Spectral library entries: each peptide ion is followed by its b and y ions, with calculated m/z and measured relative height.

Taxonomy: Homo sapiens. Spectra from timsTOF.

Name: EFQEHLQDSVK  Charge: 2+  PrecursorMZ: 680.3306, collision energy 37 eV
[
246.18; 67 "y2"
576.30; 39 "y5"
671.28; 50 "b5"
689.38; 47 "y6"
826.44; 56 "y7"
955.48; 52 "y8"
1027.45; 100 "b8"
1083.54; 49 "y9"
1114.48; 66 "b9"
1213.55; 55 "b10"
]

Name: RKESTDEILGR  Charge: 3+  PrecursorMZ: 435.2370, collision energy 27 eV
[
285.20; 60 "b2"
301.67; 79 "b5++"
345.22; 70 "y3"
402.22; 45 "y7++"
414.25; 45 "b3"
423.70; 40 "b7++"
458.31; 90 "y4"
480.24; 25 "b8++"
501.28; 37 "b4"
587.35; 63 "y5"
602.33; 31 "b5"
702.38; 58 "y6"
717.35; 100 "b6"
803.43; 25 "y7"
846.40; 36 "b7"
]

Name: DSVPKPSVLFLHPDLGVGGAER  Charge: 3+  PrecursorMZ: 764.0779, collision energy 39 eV
[
375.20; 32 "y3"
399.19; 45 "b4"
462.26; 66 "b9++"
489.24; 39 "y5"
554.28; 81 "y11++"
588.31; 26 "y6"
610.82; 34 "y12++"
624.34; 19 "b6"
645.33; 38 "y7"
660.87; 53 "b12++"
684.36; 44 "y13++"
740.90; 52 "y14++"
758.42; 41 "y8"
766.91; 43 "b14++"
790.43; 59 "y15++"
810.44; 45 "b8"
833.95; 39 "y16++"
873.44; 36 "y9"
882.48; 100 "y17++"
901.50; 25 "b17++"
923.52; 31 "b9"
946.52; 45 "y18++"
970.50; 62 "y10"
995.05; 61 "y19++"
1058.56; 15 "b21++"
1070.59; 40 "b10"
1107.55; 55 "y11"
1220.64; 26 "y12"
1480.79; 15 "y14"
]

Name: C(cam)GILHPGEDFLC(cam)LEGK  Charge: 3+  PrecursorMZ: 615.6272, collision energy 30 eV
[
446.26; 42 "y4"
490.22; 21 "b9++"
606.29; 71 "y5"
620.29; 23 "b11++"
632.80; 90 "y11++"
719.38; 83 "y6"
757.87; 95 "y13++"
814.41; 100 "y14++"
842.92; 64 "y15++"
866.44; 78 "y7"
979.43; 48 "b9"
1110.51; 62 "y9"
1126.50; 28 "b10"
1239.58; 23 "b11"
1264.59; 51 "y11"
]

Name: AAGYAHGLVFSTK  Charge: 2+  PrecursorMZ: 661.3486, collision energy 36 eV
[
363.17; 66 "b4"
434.20; 90 "b5"
482.26; 66 "y4"
571.26; 41 "b6"
741.37; 100 "b8"
751.43; 72 "y7"
888.49; 65 "y8"
]

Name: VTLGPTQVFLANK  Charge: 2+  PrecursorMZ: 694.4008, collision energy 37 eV
[
201.12; 63 "b2"
261.16; 100 "y2"
371.23; 34 "b4"
445.28; 55 "y4"
592.35; 65 "y5"
691.41; 37 "y6"
697.39; 35 "b7"
819.47; 34 "y7"
920.52; 38 "y8"
943.52; 33 "b9"
1017.57; 49 "y9"
1074.59; 21 "y10"
1187.68; 19 "y11"
]

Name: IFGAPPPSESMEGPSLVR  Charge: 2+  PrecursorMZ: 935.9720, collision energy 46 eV
[
261.16; 41 "b2"
318.18; 82 "b3"
389.22; 96 "b4"
486.27; 63 "b5"
628.38; 64 "y6"
975.49; 55 "y9"
1104.54; 100 "y10"
1385.67; 71 "y13"
]

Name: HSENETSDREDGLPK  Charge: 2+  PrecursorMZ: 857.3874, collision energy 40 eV
[
244.17; 66 "y2"
414.27; 100 "y4"
529.30; 83 "y5"
814.44; 19 "y7"
900.33; 45 "b8"
1016.50; 49 "y9"
1300.50; 55 "b11"
1470.61; 31 "b13"
]

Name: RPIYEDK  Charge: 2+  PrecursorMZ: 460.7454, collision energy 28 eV
[
254.16; 63 "b2"
367.25; 64 "b3"
391.18; 79 "y3"
530.31; 100 "b4"
554.25; 12 "y4"
659.35; 78 "b5"
764.38; 19 "y6"
774.38; 91 "b6"
]

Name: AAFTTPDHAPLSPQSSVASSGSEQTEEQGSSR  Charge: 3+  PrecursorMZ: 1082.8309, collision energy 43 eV
[
349.18; 100 "y3"
406.20; 12 "y4"
492.25; 12 "b5"
734.81; 59 "y14++"
906.90; 71 "y18++"
912.42; 37 "b9"
1005.48; 99 "b21++"
1021.45; 47 "y9"
1113.52; 93 "b23++"
1209.59; 30 "b12"
1237.53; 92 "y11"
1294.55; 77 "y12"
]